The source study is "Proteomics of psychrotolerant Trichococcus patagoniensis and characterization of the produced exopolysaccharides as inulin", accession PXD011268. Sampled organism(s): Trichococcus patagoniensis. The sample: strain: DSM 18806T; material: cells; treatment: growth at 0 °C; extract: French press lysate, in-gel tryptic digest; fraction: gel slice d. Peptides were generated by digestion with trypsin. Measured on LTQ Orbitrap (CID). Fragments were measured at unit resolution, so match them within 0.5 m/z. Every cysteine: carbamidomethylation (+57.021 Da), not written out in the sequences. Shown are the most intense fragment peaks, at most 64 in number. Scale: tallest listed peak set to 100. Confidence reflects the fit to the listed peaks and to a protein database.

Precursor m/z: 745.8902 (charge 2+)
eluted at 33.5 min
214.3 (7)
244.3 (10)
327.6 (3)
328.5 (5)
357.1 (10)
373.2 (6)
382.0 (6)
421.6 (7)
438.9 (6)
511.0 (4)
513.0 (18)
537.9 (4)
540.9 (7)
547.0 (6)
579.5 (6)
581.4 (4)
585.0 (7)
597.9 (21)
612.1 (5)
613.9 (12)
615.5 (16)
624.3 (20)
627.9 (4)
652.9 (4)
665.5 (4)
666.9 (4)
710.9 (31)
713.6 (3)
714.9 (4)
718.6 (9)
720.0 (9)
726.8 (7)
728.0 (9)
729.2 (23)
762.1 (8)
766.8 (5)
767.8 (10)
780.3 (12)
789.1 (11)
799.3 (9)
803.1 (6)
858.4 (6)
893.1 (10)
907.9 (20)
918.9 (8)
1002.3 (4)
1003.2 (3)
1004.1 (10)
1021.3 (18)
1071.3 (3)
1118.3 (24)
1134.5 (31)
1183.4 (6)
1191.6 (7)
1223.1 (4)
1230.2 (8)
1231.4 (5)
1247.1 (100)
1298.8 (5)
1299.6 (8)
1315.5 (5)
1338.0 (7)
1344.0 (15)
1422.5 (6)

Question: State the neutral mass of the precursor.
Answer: 1489.766 Da [(m/z − 1.00728) × 2].

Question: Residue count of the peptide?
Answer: A total of 12 residues.

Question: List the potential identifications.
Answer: NEILQLM[+15.9949]M[+15.9949]IEPK
Match probability: 0.99

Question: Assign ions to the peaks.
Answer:
| m/z | ion |
|---|---|
| 710.9 | b6 |
| 1134.5 | y9 |
| 1118.3 | b9 |
| 597.9 | b5 |
| 624.3 | y10(2+) |
| 1021.3 | y8 |
| 780.3 | y6 |
| 893.1 | y7 |
| 357.1 | b3 |
| 762.1 | y6-H2O |
| 858.4 | b7 |
| 373.2 | y3 |

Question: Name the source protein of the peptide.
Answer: Iron-regulated ABC transporter ATPase subunit SufC (C8U37_1126, A0A2T5IIU6), residues 154 to 165.

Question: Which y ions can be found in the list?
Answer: y3, y6, y7, y8, y9 and y10.

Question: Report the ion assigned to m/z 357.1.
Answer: The ion b3 accounts for m/z 357.1: the first 3 residues (NEI), charge 1+.

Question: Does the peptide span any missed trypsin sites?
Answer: None were missed.